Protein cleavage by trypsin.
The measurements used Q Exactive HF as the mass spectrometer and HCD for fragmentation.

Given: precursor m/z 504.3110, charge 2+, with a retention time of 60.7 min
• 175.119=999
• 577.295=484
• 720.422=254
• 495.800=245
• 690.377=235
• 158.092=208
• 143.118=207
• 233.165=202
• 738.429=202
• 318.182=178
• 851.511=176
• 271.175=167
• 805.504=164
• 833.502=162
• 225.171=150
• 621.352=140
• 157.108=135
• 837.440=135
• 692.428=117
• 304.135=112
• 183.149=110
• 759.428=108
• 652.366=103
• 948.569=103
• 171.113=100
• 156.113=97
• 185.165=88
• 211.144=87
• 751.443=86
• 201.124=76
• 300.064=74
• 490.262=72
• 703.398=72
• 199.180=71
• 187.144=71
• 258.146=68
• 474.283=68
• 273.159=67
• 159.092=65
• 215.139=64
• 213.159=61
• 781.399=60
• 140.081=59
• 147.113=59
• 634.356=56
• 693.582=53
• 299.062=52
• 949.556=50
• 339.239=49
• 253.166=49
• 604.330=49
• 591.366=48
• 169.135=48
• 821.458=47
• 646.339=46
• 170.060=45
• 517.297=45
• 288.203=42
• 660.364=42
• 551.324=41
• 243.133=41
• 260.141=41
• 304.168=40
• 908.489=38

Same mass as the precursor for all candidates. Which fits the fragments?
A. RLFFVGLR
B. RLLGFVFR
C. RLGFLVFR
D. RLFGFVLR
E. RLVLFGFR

D, namely RLFGFVLR. b and y ions matched in the spectrum: 7 for A, 4 for B, 5 for C, 9 for D and 4 for E.

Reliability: 0.99
Fragment assignments:
y1-H2O: 157.108
y1-NH3: 158.092
y1: 175.119
b2-NH3: 253.166
y2-NH3: 271.175
y2: 288.203
internal GFV: 304.168
internal LFG: 318.182
b4: 474.283
precursor-NH3++: 495.800
y5: 591.366
b5-NH3: 604.330
b5: 621.352
a6: 692.428
b6-NH3: 703.398
b6: 720.422
y6: 738.429
a7: 805.504
b7: 833.502
y7: 851.511
Apparently also in the isolation window: KPLPDTVLEELQK/3 at m/z 503.96, with y1 147.113, b3 339.239, y4 517.297, y5 646.339, b6 652.366, y6 759.428